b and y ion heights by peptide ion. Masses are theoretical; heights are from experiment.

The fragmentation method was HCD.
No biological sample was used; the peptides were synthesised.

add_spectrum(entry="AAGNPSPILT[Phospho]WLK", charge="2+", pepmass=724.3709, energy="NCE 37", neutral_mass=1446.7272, mass=np.array([143.0815,147.1128,200.1030,260.1969,314.1459,446.2762,475.7592,950.5111,1134.5958]), RelativeIntensity=np.array([100,65,46,31,42,34,29,43,32]), ion=["b2+","y1+","b3+","y2+","b4+","y3+","y7++","y7+","y9+"])

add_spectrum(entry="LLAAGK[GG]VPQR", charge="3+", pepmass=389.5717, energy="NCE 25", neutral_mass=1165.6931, mass=np.array([175.1190,200.6188,227.1754,298.2125,303.1775,369.2496,399.7327,400.2303,435.2512,470.7698,499.2987,527.3118,668.4090,741.4366,798.4581,869.4952,940.5323]), RelativeIntensity=np.array([6,8,20,4,3,2,14,100,11,17,25,6,3,3,13,5,1]), ion=["y1+","y3++","b2+","b3+","y2+","b4+","y6++","y3+","y7++","y8++","y4+","y9++","b6+","y5+","y6+","y7+","y8+"])

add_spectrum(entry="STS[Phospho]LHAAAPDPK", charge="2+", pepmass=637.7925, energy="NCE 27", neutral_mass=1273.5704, mass=np.array([147.1128,244.1656,403.7114,456.2453,460.2534,527.2824,543.7526,598.3195,606.2283,669.3566,677.2654,748.3026,806.4155,819.3397,919.4996,1031.4193]), RelativeIntensity=np.array([4,100,2,4,5,4,5,4,3,9,3,4,7,10,5,34]), ion=["y1+","y2+","y8++","y4+","y9++","y5+","y10++","y6+","b5+","y7+","b6+","b7+","y8+","b8+","y9+","b10+"])

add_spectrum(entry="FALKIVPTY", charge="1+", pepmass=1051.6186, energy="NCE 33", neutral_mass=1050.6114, mass=np.array([219.1128,283.1288,332.1969,380.1816,460.2918,479.2500,573.3759,672.4443,720.4291,769.4971,833.5131]), RelativeIntensity=np.array([29,3,31,15,40,8,100,96,3,3,1]), ion=["b2+","y2+","b3+","y3+","b4+","y4+","b5+","b6+","y6+","b7+","y7+"])

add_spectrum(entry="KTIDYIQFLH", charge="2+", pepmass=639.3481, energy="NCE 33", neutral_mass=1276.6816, mass=np.array([156.0768,230.1499,269.1608,343.2340,367.7078,416.2292,458.2609,505.2713,544.2878,621.3243,657.3719,734.4083,820.4352,862.4669,935.4622,1009.5353,1048.5463,1122.6194,1149.5939]), RelativeIntensity=np.array([100,8,20,5,1,16,12,4,12,10,10,11,11,11,21,11,18,10,18]), ion=["y1+","b2+","y2+","b3+","b6++","y3+","b4+","b8++","y4+","b5+","y5+","b6+","y6+","b7+","y7+","b8+","y8+","b9+","y9+"])

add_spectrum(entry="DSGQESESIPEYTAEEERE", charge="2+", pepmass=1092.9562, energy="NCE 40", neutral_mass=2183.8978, mass=np.array([148.0604,203.0663,260.0877,304.1616,388.1463,433.2041,517.1889,562.2467,604.2209,691.2893,762.3264,863.3741,1026.4375,1155.4800,1252.5328,1365.6168,1452.6489]), RelativeIntensity=np.array([3,28,3,31,22,34,14,29,5,17,13,18,23,3,100,4,7]), ion=["y1+","b2+","b3+","y2+","b4+","y3+","b5+","y4+","b6+","y5+","y6+","y7+","y8+","y9+","y10+","y11+","y12+"])